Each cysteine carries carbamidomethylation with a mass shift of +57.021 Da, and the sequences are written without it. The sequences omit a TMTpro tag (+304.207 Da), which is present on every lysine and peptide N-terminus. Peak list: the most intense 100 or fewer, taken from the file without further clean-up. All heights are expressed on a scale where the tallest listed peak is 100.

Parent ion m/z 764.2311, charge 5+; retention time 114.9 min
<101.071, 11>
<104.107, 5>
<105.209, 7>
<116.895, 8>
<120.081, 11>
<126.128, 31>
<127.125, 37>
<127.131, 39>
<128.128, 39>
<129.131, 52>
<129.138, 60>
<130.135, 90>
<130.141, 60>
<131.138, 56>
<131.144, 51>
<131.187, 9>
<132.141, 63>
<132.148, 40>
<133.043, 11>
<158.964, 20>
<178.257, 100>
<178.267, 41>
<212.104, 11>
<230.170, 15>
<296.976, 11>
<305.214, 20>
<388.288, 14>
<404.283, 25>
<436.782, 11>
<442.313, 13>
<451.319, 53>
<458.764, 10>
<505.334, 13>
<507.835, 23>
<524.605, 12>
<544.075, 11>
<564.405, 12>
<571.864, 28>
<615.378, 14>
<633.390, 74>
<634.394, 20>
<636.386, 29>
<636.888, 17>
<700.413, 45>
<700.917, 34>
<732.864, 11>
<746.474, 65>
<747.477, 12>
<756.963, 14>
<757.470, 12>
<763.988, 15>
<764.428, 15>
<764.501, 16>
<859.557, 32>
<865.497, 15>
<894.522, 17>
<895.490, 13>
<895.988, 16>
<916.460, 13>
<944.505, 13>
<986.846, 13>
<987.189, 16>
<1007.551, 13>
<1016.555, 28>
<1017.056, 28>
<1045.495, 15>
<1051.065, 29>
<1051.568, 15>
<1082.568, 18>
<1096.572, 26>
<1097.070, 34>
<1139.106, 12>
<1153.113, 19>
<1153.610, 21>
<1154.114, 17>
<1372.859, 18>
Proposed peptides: {"VTQILQSPAFREDLECLIQEQMKK": 0.99}
Mods: only the fixed ones
Chemical formula: C150[13C]21H285N37[15N]6O49S2
Mass error: +2.4 ppm
Intensity explained: 72%
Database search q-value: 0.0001
Taxon: Mus musculus
Neutral mass: 3816.119 Da
Peak identities: y1 = 451.319, y2²⁺ = 442.313, y3²⁺ = 507.835, y4²⁺ = 571.864, y5²⁺ = 636.386, y6²⁺ = 700.413, y7²⁺ = 756.963, b1 = 404.283, b2 = 505.334, b3 = 633.390, b4 = 746.474, b5 = 859.557, b13²⁺ = 895.490, b15²⁺ = 1016.555, b16²⁺ = 1096.572, b17²⁺ = 1153.113, b3-H2O = 615.378, b15-H2O²⁺ = 1007.551, Q immonium = 101.071, F immonium = 120.081, C(cam) immonium = 133.043, whole tag = 305.214, reporter = 126.128, reporter = 127.125, reporter = 127.131, reporter = 128.128, reporter = 129.131, reporter = 129.138, reporter = 130.135, reporter = 130.141, reporter = 131.138, reporter = 131.144, reporter = 132.141, reporter = 132.148, b3 M+1 = 634.394, y5²⁺ M+1 = 636.888, y6²⁺ M+1 = 700.917, b4 M+1 = 747.477, y7²⁺ M+1 = 757.470, b13²⁺ M+1 = 895.988, b15²⁺ M+1 = 1017.056, b16²⁺ M+1 = 1097.070, b17²⁺ M+1 = 1153.610, b17²⁺ M+2 = 1154.114

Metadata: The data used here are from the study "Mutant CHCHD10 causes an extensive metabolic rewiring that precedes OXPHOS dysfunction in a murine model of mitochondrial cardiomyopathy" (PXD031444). This one is from Mus musculus. The sample: material: heart. The peptides result from digestion with trypsin. Instrument: Orbitrap Fusion Lumos, HCD.